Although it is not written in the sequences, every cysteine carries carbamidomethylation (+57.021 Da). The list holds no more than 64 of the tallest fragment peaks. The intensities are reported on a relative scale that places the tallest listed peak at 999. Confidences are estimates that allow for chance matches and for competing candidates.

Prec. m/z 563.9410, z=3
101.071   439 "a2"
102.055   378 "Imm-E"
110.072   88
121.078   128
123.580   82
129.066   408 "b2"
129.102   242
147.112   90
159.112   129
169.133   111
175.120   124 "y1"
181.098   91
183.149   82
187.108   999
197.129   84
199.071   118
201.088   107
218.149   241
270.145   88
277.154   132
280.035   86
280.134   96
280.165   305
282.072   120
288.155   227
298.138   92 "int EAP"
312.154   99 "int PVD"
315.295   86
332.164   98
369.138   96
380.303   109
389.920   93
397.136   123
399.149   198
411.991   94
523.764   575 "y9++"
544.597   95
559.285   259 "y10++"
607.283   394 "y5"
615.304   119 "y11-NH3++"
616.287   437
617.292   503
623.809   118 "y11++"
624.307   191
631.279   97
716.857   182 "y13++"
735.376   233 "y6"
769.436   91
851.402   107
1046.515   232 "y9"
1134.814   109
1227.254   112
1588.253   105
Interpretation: GAESVEAPVDKPYGDR (0.99)
PTMs: none
Theoretical neutral mass: 1688.8006 Da
Precursor mass error: +0.4 ppm
Share of listed intensity explained: 36%
Backbone bonds with an ion: 8 of 15

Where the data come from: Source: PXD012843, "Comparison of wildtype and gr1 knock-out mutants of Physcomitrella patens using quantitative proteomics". Organism of origin: Physcomitrium patens. Sample conditions: material: protonema; treatment: low light; mixed genotypes: wild type background (plastid roGFP2 sensor line) and gr1 knockout. Proteolysis was carried out with trypsin. The instrument in this experiment was Q Exactive; ions were fragmented by HCD.